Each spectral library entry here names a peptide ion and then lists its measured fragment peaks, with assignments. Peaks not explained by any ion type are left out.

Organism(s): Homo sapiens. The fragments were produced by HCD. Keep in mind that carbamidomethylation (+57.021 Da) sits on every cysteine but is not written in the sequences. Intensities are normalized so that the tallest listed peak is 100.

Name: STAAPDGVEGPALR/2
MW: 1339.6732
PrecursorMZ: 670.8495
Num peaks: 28
115.087 6 internal AA-CO
143.082 9 internal AA
161.093 7 a2
169.098 5 internal AP
171.077 50 b2-H2O
175.120 35 y1
185.093 7 internal PD-CO
189.088 13 b2
213.088 13 internal PD
242.115 100 b3-H2O
260.126 59 b3
270.110 11 internal PDG
286.144 5 internal GVE
303.167 9 a4
313.152 8 b4-H2O
331.163 19 b4
341.184 10 internal TAAP
369.179 9 internal PDGV
456.296 6 y4
505.770 44 y10++
513.317 35 y5
541.292 7 y11++
642.360 32 y6
798.451 38 y8
895.466 6 y9-H2O
913.478 17 y9
1010.531 98 y10
1081.570 6 y11
Reliability: high, 99%